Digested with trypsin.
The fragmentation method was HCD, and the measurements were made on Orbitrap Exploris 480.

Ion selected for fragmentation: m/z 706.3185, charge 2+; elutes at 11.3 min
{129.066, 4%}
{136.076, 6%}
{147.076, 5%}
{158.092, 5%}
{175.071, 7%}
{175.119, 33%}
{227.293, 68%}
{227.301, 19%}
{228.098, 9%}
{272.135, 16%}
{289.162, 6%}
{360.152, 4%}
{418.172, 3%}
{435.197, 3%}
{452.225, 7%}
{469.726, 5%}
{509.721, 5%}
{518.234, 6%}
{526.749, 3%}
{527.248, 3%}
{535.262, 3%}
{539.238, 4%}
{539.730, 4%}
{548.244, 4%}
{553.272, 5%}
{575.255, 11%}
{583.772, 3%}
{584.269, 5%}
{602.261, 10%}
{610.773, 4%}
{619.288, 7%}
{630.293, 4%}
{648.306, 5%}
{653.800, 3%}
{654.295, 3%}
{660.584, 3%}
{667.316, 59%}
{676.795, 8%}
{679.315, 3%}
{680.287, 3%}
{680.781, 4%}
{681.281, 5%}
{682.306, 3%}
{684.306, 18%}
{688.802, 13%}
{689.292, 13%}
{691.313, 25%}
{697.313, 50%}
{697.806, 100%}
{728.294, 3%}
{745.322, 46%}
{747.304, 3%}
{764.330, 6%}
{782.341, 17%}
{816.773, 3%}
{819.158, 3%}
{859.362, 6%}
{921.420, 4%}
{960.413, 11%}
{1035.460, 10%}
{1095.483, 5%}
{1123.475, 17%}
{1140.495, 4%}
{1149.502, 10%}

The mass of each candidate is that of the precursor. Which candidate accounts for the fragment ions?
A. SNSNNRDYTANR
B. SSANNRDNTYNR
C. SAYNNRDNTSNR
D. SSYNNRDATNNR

Answer: B

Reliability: 99%
Ions assigned: Y immonium = 136.076; a2 = 147.076; y1-17 = 158.092; b2 = 175.071; y1 = 175.119; b3-18 = 228.098; y2-17 = 272.135; y2 = 289.162; b4 = 360.152; y3-17 = 435.197; y3 = 452.225; y7^2+ = 469.726; y8-17^2+ = 518.234; y8^2+ = 526.749; y8^2+ isotope = 527.248; y4-18 = 535.262; y4 = 553.272; y9-17^2+ = 575.255; y9^2+ = 583.772; y10-17^2+ = 610.773; y10^2+ = 619.288; b6 = 630.293; y11-18^2+ = 653.800; y11-17^2+ = 654.295; y5 = 667.316; prec-18^2+ = 697.313; prec-17^2+ = 697.806; b7-17 = 728.294; b7 = 745.322; y6-18 = 764.330; y6 = 782.341; b8 = 859.362; y7-17 = 921.420; b9 = 960.413; y8-17 = 1035.460; a10 = 1095.483; b10 = 1123.475; y9-17 = 1149.502